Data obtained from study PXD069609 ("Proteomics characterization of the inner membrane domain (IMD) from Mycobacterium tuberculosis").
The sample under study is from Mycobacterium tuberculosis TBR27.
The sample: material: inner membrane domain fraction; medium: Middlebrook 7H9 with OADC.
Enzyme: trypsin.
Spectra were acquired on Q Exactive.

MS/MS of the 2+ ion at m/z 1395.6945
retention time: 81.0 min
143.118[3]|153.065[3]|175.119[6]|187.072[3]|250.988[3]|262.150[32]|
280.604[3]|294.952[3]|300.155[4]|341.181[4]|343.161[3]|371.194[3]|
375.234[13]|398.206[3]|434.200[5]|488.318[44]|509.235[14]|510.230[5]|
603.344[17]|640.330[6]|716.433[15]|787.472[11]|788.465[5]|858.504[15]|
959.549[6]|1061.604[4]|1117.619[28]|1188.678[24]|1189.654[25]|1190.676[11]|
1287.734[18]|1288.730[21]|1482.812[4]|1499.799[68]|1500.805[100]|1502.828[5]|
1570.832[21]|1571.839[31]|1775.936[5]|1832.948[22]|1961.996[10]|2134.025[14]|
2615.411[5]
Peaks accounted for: 175.12: y1, 187.07: b2, 262.15: y2, 300.16: b3, 343.16: int(GLGD), 371.19: int(AALD), 375.23: y3, 488.32: y4, 603.34: y5, 640.33: b7-H2O, 716.43: y6, 787.47: y7, 788.47: y7 isotope, 858.50: y8, 959.55: y9, 1117.62: y11, 1287.73: y13, 1288.73: y13 isotope, 1499.80: y15, 1500.81: y15 isotope, 1570.83: y16, 1571.84: y16 isotope
Sequence: EGLSTGLGDEGGFAPDVAGTTAALDLISR - very strong, 99%
Matched intensity: 73%
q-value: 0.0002
Taxon: Mycobacterium tuberculosis
Neutral mass: 2789.374 Da
Order taken from the database: E1-G2, S4-F13, P15-D16, V17-A18, G19-T20